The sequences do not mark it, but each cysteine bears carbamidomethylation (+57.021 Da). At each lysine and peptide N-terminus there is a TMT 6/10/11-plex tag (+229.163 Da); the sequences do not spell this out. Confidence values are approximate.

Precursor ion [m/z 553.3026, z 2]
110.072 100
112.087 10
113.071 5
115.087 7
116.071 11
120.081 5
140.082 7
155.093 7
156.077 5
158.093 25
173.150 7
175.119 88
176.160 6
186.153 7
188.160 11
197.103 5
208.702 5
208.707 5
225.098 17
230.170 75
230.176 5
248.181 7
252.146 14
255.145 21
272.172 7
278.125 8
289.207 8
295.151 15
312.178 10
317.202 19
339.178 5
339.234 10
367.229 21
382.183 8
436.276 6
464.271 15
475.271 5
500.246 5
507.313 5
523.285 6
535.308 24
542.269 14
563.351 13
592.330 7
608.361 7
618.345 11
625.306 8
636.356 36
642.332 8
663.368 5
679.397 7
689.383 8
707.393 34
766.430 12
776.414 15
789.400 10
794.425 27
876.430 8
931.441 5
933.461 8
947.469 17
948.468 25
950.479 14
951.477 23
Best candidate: SFATASHR [very strong, 99%]
Modifications: only the fixed ones | Monoisotopic mass: 1104.5879 Da | Precursor mass error: +2.5 ppm | Intensity explained: 65% | Bond coverage: 7 of 7 | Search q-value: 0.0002 | Protein match: Bcl-2-associated transcription factor 1 (BCLAF1, Q9NYF8) | Position in protein: 422-429 | Organism: Homo sapiens | Observed mass: 1104.591 Da | Order not fixed by the main ion series: none
Peak labels:
110.072 100 imm. H
112.087 10 imm. R-NH3
113.071 5 ?
115.087 7 ?
116.071 11 ?
120.081 5 imm. F
140.082 7 ?
155.093 7 ?
156.077 5 ?
158.093 25 y1-NH3
173.150 7 ?
175.119 88 y1
176.160 6 ?
186.153 7 ?
188.160 11 ?
197.103 5 internal SH-CO
208.702 5 ?
208.707 5 ?
225.098 17 internal SH
230.170 75 tag ion
230.176 5 ?
248.181 7 ?
252.146 14 ?
255.145 21 ?
272.172 7 ?
278.125 8 ?
289.207 8 a1
295.151 15 y2-NH3
312.178 10 y2
317.202 19 b1
339.178 5 ?
339.234 10 ?
367.229 21 ?
382.183 8 y3-NH3
436.276 6 a2
464.271 15 b2
475.271 5 ?
500.246 5 ?
507.313 5 a3
523.285 6 ?
535.308 24 b3
542.269 14 ?
563.351 13 ?
592.330 7 ?
608.361 7 a4
618.345 11 b4-H2O
625.306 8 y6-NH3
636.356 36 b4
642.332 8 y6
663.368 5 ?
679.397 7 a5
689.383 8 b5-H2O
707.393 34 b5
766.430 12 a6
776.414 15 b6-H2O
789.400 10 y7
794.425 27 b6
876.430 8 ?
931.441 5 ?
933.461 8 ?
947.469 17 ?
948.468 25 ?
950.479 14 ?
951.477 23 ?

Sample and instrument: This one is from Homo sapiens. Sample details: run type: fraction series; material: cells; fraction: 8. The peptides result from digestion with trypsin. Instrument and fragmentation method: Q Exactive HF, HCD.